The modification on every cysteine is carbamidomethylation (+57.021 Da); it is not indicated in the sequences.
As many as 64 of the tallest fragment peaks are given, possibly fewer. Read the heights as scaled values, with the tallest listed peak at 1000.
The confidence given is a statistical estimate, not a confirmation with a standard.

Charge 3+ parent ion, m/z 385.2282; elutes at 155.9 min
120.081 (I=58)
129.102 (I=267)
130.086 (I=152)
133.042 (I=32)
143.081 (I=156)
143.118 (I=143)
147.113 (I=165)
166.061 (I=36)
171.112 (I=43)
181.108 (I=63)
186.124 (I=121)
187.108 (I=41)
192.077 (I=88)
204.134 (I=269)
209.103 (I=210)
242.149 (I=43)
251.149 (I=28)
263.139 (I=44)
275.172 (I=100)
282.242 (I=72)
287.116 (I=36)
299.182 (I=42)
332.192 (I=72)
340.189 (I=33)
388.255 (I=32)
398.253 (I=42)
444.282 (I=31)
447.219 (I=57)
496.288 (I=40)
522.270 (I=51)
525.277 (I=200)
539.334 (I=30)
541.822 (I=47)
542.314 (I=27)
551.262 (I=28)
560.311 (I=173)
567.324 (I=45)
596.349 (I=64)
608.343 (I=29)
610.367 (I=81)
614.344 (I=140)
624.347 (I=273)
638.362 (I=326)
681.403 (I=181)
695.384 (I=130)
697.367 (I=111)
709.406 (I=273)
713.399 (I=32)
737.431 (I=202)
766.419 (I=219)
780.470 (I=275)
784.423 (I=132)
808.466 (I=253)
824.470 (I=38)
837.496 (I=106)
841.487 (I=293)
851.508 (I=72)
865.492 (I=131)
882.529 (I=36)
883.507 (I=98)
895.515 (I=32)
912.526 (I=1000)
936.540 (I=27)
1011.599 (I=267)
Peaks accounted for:
129.102	y1-H2O
130.086	y1-NH3
143.081	b2
147.113	y1
186.124	y2-H2O
187.108	y2-NH3
204.134	y2
242.149	b3
275.172	y3
299.182	internal AAR
340.189	internal PEL
388.255	y4
398.253	internal VAAR
496.288	internal RPEL
541.822	y11^2+
614.344	y6
766.419	b8
841.487	y8
912.526	y9
1011.599	y10
Interpretation: AAVAARPELAGK
How sure: near certain
Formula: C50H88N16O15; Calculated monoisotopic mass: 1152.6615 Da; Mass error: +1.1 ppm; Explained intensity: 44%; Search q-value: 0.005; Observed mass: 1152.663 Da; Specificity: one end was not made by the enzyme; Order taken from the database: A5-R6, P7-E8

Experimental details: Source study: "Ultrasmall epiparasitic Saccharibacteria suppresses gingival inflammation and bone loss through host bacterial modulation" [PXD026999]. The sample comes from Schaalia odontolytica. The sample: material: cell wall; medium: brain heart infusion (BHI) broth; time: 24 h growth; extract: mutanolysin-released cell wall proteins. The digesting enzyme was trypsin. For these measurements the instrument was Orbitrap Fusion.